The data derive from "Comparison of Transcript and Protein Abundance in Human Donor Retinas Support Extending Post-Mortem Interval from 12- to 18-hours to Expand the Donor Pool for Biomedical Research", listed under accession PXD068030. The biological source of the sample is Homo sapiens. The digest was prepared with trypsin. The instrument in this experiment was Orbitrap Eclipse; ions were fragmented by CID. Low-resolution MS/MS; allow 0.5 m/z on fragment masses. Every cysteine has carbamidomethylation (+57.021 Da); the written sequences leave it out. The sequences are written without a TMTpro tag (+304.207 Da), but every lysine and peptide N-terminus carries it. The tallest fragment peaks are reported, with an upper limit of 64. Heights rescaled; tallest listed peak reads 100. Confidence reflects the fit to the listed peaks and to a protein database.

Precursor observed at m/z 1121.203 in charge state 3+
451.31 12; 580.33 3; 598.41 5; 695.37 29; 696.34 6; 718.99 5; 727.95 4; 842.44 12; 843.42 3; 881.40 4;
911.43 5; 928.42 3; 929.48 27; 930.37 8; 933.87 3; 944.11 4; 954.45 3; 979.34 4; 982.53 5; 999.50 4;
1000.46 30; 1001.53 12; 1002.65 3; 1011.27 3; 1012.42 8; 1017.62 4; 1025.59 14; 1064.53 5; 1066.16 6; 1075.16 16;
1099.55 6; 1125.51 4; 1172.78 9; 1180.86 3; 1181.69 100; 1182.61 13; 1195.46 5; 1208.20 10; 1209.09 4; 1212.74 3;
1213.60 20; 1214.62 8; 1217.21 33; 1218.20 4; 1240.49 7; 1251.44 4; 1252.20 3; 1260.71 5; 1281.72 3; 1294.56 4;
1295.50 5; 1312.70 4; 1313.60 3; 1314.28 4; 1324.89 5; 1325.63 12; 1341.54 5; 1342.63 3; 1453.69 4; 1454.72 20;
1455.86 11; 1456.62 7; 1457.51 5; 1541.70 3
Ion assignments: 451.31 is y1 +K, 580.33 is y2 +E, 695.37 is y3 +N[+0.9840], 842.44 is y4 +F, 929.48 is y5 +S, 1000.46 is y6 +A, 1099.55 is y7 +V, 1213.60 is y8 +N, 1312.70 is y9 +V, 954.45 is y14++, 881.40 is b5, 1012.42 is b6 +M, 1125.51 is b7 +L, 1240.49 is b8 +D, 1341.54 is b9 +T, 1454.72 is b10 +L, 1541.70 is b11 +S, 1025.59 is b15++, 1075.16 is b16++ +V, 1181.69 is b18++ +NV, 1217.21 is b19++ +A, 1260.71 is b20++ +S, 982.53 is y6-H2O, 1172.78 is b18-H2O++, 1208.20 is b19-H2O++, 696.34 is y3 iso1, 843.42 is y4 iso1, 930.37 is y5 iso1, 1001.53 is y6 iso1, 1214.62 is y8 iso1, 1342.63 is b9 iso1, 1455.86 is b10 iso1
Interpretation: TSVCEMLDTLSDDDYVNVASFN[+0.9840]EK
Probability: 0.98
Mods: deamidation on N22 | Chemical formula: C131[13C]14H227N29[15N]4O53S2 | Monoisotopic mass: 3360.5875 Da | Explained intensity: 75% | Cleavages seen: 16 of 23 | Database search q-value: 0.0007 | From protein: Voltage-dependent calcium channel subunit alpha-2/delta-2 (CACNA2D2, Q9NY47) | Protein positions: 312-335 | Protein's organism: Homo sapiens | Measured neutral mass: 3360.587 Da